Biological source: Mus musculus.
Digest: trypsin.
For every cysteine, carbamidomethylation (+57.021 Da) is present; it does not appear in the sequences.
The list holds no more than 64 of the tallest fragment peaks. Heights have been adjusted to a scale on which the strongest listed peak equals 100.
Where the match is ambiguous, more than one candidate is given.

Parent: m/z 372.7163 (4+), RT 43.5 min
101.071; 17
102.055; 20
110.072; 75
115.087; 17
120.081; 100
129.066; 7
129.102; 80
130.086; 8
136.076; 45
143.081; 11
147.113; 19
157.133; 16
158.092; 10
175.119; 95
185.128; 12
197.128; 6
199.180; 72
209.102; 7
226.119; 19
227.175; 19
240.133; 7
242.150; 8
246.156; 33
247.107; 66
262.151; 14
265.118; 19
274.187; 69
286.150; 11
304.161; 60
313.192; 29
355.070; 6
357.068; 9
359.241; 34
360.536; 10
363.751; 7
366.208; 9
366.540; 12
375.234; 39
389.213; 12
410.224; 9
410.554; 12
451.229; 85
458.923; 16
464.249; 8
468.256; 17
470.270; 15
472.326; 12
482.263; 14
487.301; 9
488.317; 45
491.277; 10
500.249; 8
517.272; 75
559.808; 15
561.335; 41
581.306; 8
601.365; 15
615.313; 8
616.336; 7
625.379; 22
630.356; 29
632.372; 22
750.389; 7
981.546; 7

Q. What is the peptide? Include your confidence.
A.
1) IKQHADAVHLISR (confidence 0.99)

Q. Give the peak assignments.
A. 101.071 [imm Q]; 110.072 [imm H]; 158.092 [y1-17]; 175.119 [y1]; 242.150 [y6(3+)]; 262.151 [y2]; 313.192 [y5(2+)]; 375.234 [y3]; 458.923 [y12(3+)]; 488.317 [y4]; 491.277 [y9(2+)]; 559.808 [y10(2+)]; 625.379 [y5]; 981.546 [y9]

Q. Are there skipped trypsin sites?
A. Count: 1. Location: after K2.

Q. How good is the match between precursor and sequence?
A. Computed m/z 372.7165, giving -0.5 ppm error.

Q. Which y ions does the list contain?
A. y1, y2, y3, y4, y5, y6, y9, y10 and y12.

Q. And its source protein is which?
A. Disintegrin and metalloproteinase domain-containing protein 23 (Adam23, Q9R1V7), residues 376 to 388.